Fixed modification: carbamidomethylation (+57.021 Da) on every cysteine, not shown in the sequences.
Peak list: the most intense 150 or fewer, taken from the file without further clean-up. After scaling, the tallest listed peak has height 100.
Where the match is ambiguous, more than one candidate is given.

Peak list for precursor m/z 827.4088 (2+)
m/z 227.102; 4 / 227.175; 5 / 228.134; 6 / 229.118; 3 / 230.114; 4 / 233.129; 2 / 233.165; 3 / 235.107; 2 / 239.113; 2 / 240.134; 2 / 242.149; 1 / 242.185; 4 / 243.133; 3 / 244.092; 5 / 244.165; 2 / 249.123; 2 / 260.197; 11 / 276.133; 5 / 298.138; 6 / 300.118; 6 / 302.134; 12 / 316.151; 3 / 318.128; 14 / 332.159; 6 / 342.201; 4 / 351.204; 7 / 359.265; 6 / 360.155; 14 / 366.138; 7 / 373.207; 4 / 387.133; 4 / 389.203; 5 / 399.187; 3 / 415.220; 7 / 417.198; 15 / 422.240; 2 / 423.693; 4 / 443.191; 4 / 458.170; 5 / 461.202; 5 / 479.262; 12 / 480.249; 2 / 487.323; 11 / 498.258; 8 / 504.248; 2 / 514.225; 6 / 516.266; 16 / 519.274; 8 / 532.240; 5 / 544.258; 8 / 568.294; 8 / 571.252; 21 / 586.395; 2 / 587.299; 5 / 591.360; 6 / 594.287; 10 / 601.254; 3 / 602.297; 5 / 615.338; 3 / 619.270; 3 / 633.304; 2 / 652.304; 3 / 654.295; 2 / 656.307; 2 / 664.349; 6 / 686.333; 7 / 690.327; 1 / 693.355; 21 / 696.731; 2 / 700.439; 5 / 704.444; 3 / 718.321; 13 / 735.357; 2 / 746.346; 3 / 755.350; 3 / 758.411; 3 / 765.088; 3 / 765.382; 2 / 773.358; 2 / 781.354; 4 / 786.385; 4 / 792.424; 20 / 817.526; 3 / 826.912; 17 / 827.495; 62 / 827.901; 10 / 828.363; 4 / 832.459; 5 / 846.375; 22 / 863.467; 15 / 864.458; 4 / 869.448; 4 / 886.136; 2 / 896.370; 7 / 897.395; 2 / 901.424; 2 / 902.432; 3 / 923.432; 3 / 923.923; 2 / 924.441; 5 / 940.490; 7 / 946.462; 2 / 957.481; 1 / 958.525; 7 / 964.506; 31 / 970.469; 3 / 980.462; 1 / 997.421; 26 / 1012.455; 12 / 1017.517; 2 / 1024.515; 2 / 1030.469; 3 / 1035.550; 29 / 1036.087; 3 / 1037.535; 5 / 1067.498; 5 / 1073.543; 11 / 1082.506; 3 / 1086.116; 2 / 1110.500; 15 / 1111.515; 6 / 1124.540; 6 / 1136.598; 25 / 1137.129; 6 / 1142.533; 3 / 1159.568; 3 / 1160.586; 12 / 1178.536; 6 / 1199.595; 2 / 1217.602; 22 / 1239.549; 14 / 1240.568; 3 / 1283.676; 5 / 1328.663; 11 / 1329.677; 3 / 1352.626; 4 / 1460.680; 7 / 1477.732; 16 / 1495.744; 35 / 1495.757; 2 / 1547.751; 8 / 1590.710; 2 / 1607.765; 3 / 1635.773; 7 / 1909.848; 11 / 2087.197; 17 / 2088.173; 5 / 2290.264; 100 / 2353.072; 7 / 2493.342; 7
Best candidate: not identified
Measured neutral mass: 1652.803 Da

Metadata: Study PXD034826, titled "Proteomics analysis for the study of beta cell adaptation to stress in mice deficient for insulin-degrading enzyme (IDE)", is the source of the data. Species sampled: Mus musculus. Sample details: strain: NOD; material: pancreatic islets. Protease for the digest: trypsin. Spectra were acquired on timsTOF. Peaks come from MaxQuant's processed lists, in which most multiply charged fragments are given as 1+.